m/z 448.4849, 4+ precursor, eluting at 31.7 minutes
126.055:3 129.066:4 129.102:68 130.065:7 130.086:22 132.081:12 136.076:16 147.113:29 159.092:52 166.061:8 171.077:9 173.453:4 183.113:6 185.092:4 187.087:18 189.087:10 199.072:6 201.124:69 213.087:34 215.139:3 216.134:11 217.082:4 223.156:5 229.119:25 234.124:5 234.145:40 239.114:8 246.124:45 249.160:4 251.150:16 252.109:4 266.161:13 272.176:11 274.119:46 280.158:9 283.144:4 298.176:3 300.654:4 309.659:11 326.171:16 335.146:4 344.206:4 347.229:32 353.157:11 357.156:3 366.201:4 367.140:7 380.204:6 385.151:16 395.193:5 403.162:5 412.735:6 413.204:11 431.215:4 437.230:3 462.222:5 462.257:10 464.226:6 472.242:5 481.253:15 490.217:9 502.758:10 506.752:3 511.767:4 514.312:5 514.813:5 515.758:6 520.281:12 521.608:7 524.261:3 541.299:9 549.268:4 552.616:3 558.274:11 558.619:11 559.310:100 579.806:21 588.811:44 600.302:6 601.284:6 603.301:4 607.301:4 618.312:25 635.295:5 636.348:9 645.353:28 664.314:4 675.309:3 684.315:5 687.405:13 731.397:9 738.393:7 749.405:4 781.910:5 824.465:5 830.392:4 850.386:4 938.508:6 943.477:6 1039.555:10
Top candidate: VESWIHTNHKPDISK
Confidence: high
Modified residues: none | Theoretical neutral mass: 1789.9111 Da | Error: -0.4 ppm | Intensity explained: 75% | Source protein: Fumarate reductase iron-sulfur subunit (frdB, A0AA86ALI7) | Position in protein: 109-123 | Taxon: Sulfurospirillum multivorans | Observed mass: 1789.910 Da | Order taken from the database: V1-E2
Ion assignments: 147.113 y1; 234.145 y2; 347.229 y3; 462.257 y4; 559.310 y5; 280.158 y5^2; 687.405 y6; 344.206 y6^2; 824.465 y7; 412.735 y7^2; 938.508 y8; 1039.555 y9; 520.281 y9^2; 588.811 y10^2; 645.353 y11^2; 738.393 y12^2; 781.910 y13^2; 521.608 y13^3; 229.119 b2; 129.102 y1-H2O; 130.086 y1-NH3; 216.134 y2-H2O; 541.299 y5-H2O; 511.767 y9-NH3^2; 579.806 y10-H2O^2; 636.348 y11-H2O^2; 201.124 a2; 185.092 int. PD-CO; 189.087 int. ES-CO; 199.072 int. ES-H2O; 213.087 int. PD; 217.082 int. ES; 223.156 int. IH-CO; 239.114 int. HT; 246.124 int. SW-CO; 251.150 int. IH; 252.109 int. NH; 266.161 int. HK; 274.119 int. SW; 326.171 int. PDI; 335.146 int. HTN-H2O; 353.157 int. HTN; 380.204 int. NHK; 385.151 int. ESW-H2O; 403.162 int. ESW; 413.204 int. PDIS; 437.230 int. WIH; 481.253 int. TNHK; 490.217 int. HTNH; 524.261 int. SWIH; 159.092 immonium W

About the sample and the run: The study's record names Sulfurospirillum multivorans and Sulfurospirillum cavolei NBRC 109482. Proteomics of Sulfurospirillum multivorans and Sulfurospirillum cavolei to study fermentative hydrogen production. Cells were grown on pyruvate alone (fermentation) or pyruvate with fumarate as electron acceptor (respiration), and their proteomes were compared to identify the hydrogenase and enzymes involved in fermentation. The sample: material: cells; extract: crude extract, short SDS gel cleanup. Digest: trypsin. The peptide ions were fragmented by HCD; the mass spectrometer was Orbitrap Fusion.